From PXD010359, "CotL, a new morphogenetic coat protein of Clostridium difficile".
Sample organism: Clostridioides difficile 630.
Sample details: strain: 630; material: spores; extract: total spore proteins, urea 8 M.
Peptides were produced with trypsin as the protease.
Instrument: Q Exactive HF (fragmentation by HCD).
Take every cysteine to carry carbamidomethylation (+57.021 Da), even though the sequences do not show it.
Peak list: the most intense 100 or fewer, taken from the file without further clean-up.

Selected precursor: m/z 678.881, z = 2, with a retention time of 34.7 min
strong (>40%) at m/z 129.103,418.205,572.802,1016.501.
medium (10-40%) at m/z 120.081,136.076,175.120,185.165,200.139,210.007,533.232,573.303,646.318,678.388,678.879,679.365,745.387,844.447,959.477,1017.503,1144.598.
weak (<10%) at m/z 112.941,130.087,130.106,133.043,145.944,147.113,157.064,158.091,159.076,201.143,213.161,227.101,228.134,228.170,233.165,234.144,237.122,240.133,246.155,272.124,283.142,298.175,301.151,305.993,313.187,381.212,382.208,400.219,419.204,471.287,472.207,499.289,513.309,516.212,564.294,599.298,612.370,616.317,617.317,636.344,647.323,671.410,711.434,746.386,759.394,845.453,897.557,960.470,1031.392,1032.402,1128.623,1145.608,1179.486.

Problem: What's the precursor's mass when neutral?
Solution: Multiplying (m/z − 1.00728) by 2 gives a neutral mass of 1355.747 Da.

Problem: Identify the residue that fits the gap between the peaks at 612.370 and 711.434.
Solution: The spacing of 99.064 matches valine (V), whose residue mass is 99.068.

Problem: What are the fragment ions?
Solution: 158.09 = y1-NH3, 175.12 = y1, 185.17 = a2, 213.16 = b2, 228.17 = int. VK, 272.12 = int. GDV, 298.18 = b6-NH3(2+), 301.15 = int. KGD, 400.22 = int. VKGD, 418.21 = y4, 513.31 = b5, 516.21 = y5-NH3, 533.23 = y5, 564.29 = y11-NH3(2+), 572.80 = y11(2+), 573.30 = y11(2+) isotope, 612.37 = b6, 646.32 = y6, 647.32 = y6 isotope, 678.88 = precursor(2+), 711.43 = b7, 745.39 = y7, 746.39 = y7 isotope, 844.45 = y8, 845.45 = y8 isotope, 959.48 = y9, 1016.50 = y10, 1017.50 = y10 isotope, 1144.60 = y11, 1145.61 = y11 isotope

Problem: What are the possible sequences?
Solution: LVKGDVVIN(deam)GADR
Conf.: 90%
Close rivals: none found

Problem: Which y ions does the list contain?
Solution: y1, y4, y5, y6, y7, y8, y9, y10 and y11.

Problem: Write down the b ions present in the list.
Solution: b2, b5, b6 and b7.